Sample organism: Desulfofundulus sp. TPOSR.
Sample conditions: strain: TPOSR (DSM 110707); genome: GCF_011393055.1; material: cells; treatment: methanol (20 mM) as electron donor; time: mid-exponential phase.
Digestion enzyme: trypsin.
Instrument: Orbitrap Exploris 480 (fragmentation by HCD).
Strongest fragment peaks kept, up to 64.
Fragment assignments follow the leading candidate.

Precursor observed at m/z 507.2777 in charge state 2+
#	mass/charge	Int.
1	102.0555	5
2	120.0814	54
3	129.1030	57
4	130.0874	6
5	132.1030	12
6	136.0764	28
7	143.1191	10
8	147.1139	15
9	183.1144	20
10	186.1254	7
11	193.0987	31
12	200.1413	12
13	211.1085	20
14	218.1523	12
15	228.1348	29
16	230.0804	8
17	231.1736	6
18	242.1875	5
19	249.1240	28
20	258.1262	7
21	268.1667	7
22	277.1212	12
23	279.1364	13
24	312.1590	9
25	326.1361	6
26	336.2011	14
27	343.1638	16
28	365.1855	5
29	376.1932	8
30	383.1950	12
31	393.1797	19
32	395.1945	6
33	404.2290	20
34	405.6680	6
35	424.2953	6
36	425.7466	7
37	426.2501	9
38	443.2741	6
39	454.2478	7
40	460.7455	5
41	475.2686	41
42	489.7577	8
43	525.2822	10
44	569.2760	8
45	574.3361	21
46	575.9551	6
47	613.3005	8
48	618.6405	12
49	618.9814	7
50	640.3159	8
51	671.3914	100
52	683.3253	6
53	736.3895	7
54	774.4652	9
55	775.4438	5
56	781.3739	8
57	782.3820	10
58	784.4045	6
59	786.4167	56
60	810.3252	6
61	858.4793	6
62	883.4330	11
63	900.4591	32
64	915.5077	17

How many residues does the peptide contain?
9 residues.

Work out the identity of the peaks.
y1-H2O: 129.1030
y1-NH3: 130.0874
y1: 147.1139
a2: 200.1413
b2-NH3: 211.1085
y2: 218.1523
b2: 228.1348
internal-ND: 230.0804
internal-AW: 258.1262
internal-PVA: 268.1667
internal-DPV: 312.1590
b3-NH3: 326.1361
y6++: 336.2011
b3: 343.1638
internal-DPVA: 383.1950
y3: 404.2290
internal-PVAW: 454.2478
y4: 475.2686
internal-PVAWA: 525.2822
y5: 574.3361
y6: 671.3914
y7: 786.4167
y8-NH3: 883.4330
y8: 900.4591

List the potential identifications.
LNDPVAWAK (firm)